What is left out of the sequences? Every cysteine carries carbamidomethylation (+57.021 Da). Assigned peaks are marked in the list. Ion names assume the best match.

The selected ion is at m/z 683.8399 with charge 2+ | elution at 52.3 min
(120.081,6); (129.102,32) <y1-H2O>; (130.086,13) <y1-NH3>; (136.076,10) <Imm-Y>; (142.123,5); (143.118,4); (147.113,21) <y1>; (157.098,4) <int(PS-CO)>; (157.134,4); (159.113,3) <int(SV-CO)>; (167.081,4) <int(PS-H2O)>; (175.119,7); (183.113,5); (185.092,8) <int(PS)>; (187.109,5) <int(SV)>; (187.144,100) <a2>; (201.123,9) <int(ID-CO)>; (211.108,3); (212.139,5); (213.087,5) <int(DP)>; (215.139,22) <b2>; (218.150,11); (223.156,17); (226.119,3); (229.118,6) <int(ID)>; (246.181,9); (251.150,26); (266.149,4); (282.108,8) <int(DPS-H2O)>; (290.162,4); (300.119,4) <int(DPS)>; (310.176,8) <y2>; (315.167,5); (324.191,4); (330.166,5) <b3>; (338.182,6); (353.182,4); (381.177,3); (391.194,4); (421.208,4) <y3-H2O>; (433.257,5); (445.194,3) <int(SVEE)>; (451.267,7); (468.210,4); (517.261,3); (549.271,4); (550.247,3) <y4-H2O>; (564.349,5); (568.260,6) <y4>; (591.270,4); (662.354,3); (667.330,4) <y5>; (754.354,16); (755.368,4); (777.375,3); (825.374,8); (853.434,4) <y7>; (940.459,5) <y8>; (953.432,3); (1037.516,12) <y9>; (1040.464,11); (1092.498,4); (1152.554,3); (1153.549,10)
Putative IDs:
#1 TIDPSVSVEEYK: almost certain, 99%
Mods: none | Calculated monoisotopic mass: 1365.6664 Da | Precursor error: -0.8 ppm | Share of listed intensity explained: 57% | Bond coverage: 8 of 11 | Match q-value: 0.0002 | Order not shown by the fragments: T1-I2, V6-S7
Further peaks fit a co-eluting peptide: TILSQAYAESER, charge 2, m/z 684.34; its peaks: y1 at 175.119, y3 at 391.194, y5 at 591.270, y7 at 825.374, y8 at 953.432, y9 at 1040.464, y10 at 1153.549

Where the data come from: Digestion enzyme: trypsin. Measurements were performed with Q Exactive as the instrument.